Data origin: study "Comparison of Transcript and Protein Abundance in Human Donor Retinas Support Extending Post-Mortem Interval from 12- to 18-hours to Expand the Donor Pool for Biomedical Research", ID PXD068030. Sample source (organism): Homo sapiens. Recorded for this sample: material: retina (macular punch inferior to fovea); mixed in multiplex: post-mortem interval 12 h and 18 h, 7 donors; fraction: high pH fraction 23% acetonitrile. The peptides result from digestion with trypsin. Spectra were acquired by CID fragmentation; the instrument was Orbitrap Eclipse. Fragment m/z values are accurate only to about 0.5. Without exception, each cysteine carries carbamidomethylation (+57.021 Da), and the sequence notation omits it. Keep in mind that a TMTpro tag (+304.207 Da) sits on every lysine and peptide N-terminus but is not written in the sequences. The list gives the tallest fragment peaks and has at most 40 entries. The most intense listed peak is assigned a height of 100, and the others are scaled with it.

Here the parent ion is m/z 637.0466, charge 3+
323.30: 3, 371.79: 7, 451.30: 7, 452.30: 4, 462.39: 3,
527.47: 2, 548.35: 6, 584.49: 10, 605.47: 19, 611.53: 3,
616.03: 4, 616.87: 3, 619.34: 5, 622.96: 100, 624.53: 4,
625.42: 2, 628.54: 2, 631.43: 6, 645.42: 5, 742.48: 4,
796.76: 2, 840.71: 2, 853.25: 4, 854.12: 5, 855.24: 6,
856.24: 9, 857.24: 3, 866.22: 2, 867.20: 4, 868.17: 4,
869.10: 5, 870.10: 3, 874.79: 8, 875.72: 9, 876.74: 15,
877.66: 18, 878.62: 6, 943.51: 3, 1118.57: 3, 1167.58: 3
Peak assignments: 323.30 = y3(2+) | 371.79 = y4(2+) | 451.30 = y1 | 462.39 = b1 | 527.47 = b7(2+) | 548.35 = y2 | 584.49 = b9(2+) | 645.42 = y3 | 742.48 = y4 | 943.51 = y7 | 1167.58 = b9
Best candidate: R[Deamidated]GPPPRSGGPPPK [likely, 75%]; else RGPPPR[Deamidated]SGGPPPK [long shot, 10%]
Localization is not certain.
Observed mass: 1908.118 Da